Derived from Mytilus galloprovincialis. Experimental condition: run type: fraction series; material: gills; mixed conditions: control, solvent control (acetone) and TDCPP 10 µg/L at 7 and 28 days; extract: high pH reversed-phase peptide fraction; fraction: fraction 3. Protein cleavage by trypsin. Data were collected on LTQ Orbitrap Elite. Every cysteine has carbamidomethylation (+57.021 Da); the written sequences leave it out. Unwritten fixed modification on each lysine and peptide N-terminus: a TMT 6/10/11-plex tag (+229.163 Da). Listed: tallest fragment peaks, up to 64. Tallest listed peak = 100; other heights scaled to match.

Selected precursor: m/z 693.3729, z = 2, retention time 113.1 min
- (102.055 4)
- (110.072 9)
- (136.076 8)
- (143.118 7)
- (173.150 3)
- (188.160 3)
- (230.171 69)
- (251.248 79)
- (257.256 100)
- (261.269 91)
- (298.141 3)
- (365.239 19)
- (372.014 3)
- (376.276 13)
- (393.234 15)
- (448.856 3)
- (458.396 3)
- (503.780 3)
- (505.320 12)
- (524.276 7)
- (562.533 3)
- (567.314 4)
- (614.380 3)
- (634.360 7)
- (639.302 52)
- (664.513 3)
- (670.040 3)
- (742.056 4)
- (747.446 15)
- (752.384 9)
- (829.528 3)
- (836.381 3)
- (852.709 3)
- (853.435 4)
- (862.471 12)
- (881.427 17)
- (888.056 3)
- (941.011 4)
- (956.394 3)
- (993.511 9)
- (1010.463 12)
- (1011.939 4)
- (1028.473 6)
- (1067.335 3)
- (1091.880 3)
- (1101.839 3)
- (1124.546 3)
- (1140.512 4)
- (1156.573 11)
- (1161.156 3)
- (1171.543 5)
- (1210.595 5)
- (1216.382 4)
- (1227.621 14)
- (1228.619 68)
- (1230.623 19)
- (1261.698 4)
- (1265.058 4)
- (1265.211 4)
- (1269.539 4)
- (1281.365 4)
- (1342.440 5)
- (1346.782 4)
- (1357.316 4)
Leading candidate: YMDLEEK [secure]
Modified residues: only the fixed ones
Molecular formula: C56[13C]8H102N10[15N]2O19S
Monoisotopic mass: 1384.7314 Da
Mass error: -0.1 ppm
Explained intensity: 35%
Backbone bonds with an ion: 6 of 6
Neutral mass: 1384.731 Da
Residues the ladder does not order: none
Assigned peaks: E immonium (102.055) | Y immonium (136.076) | intact tag (230.171) | a1 (365.239) | y1 (376.276) | b1 (393.234) | y2 (505.320) | b2 (524.276) | y3 (634.360) | b3 (639.302) | y4 (747.446) | b4 (752.384) | a5 (853.435) | y5 (862.471) | b5 (881.427) | y6 (993.511) | b6 (1010.463)